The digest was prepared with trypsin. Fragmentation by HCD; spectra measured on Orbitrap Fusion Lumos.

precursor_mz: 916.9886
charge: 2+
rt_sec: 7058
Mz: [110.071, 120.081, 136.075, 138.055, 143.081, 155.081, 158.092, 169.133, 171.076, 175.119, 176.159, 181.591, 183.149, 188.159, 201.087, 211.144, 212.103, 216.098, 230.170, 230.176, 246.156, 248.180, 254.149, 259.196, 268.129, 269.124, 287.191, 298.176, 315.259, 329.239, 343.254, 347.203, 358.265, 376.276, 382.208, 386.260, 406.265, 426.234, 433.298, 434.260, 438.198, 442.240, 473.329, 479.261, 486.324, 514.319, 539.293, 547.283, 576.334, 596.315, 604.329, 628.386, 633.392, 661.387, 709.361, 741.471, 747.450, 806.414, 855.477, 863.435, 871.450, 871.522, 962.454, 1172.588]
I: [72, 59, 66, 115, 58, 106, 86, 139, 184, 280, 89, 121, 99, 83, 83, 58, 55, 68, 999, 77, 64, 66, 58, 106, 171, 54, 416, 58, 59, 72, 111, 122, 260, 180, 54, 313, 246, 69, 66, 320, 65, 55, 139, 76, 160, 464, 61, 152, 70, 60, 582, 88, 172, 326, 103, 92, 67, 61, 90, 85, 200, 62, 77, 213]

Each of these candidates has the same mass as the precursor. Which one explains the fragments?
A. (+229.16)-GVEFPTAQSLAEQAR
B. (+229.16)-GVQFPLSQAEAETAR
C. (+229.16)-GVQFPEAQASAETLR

(+229.16)-GVQFPLSQAEAETAR, option B. The b and y ion matches total 4 for A, 11 for B and 6 for C.

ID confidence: very high
Fragment annotation:
175.119	y1
246.156	y2
347.203	y3
547.283	y5
962.454	y9
1172.588	y11
287.191	b1
386.260	b2
514.319	b3
661.387	b4
871.522	b6
158.092	y1-NH3
259.196	a1
358.265	a2
486.324	a3
633.392	a4
298.176	PLS internal
426.234	PLSQ internal
120.081	imm. F
230.170	tag ion